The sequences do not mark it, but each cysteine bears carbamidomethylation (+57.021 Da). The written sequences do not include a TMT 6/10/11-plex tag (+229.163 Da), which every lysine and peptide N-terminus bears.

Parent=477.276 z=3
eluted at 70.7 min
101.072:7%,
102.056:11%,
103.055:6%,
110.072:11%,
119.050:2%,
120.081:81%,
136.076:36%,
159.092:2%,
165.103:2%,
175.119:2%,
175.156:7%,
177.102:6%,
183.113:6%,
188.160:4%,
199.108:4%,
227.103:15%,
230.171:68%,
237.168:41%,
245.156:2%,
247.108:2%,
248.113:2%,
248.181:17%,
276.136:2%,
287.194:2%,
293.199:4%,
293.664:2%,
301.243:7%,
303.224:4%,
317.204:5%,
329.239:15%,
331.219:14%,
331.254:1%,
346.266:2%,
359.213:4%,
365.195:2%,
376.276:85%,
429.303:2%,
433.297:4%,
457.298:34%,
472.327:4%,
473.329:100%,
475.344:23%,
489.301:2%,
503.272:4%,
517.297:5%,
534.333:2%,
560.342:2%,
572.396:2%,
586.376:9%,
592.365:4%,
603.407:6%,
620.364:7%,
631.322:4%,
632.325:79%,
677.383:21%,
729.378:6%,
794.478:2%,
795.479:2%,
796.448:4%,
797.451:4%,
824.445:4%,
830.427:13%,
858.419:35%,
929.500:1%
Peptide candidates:
* TWDPEVPK, probability 99%
Modifications: only the fixed ones | Intensity explained: 56% | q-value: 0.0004 | Protein: Sushi domain-containing protein (A0ABI7W889) | Neutral mass: 1428.806 Da | Residues the ladder does not order: none
Assigned peaks: 102.056 is imm E; 159.092 is imm W; 199.108 is int PE-CO; 227.103 is int PE; 230.171 is intact tag; 237.168 is y2 2+; 303.224 is a1; 331.219 is b1; 376.276 is y1; 473.329 is y2; 489.301 is a2; 517.297 is b2; 572.396 is y3; 632.325 is b3; 729.378 is b4; 830.427 is a5; 858.419 is b5

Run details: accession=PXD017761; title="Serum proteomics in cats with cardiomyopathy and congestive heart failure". Source organism: Felis catus. Sample conditions: material: serum. Cleaved with trypsin. Instrument: Q Exactive.